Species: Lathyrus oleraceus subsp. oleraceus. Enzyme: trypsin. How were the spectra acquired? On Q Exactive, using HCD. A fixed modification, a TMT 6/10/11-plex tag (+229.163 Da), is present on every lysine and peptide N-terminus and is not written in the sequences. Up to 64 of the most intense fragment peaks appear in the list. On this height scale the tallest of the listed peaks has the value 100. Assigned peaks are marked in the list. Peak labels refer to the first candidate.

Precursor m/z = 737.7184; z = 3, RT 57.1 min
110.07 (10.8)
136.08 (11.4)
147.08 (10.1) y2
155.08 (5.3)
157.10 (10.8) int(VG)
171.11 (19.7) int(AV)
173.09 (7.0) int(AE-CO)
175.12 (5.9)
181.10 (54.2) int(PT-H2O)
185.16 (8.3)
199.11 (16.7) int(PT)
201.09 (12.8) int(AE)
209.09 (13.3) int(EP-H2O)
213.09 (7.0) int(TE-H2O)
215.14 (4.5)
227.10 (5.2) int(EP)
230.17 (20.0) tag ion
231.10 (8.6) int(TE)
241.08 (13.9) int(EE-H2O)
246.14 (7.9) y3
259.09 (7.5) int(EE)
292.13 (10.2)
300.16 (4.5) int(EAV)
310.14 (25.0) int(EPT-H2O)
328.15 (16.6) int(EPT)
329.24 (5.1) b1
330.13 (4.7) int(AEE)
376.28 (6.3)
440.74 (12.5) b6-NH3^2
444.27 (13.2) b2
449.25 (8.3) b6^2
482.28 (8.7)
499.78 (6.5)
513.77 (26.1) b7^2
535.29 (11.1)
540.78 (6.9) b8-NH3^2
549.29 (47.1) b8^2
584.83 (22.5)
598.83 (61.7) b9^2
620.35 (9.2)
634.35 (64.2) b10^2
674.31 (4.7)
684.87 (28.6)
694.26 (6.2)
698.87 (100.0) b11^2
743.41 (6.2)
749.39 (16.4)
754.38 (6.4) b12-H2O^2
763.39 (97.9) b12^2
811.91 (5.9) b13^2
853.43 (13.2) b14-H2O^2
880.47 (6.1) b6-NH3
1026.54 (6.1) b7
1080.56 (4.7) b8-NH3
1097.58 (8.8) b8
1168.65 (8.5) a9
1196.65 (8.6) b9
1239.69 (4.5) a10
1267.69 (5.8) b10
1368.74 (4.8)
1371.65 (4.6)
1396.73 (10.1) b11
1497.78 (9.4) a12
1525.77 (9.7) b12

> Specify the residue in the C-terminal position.
Residue: alanine (A).

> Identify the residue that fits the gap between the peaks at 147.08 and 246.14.
Delta = 99.06; match: valine (V) (residue mass 99.07).

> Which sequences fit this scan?
VDRPAEEAVAEEPTEIVGA (confidence 0.99)

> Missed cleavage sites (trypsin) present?
It has none.

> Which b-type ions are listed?
b1, b2, b6, b7, b8, b9, b10, b11, b12 and b13.

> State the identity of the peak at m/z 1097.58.
m/z 1097.58 = b8; the first 8 residues (VDRPAEEA), charge 1+.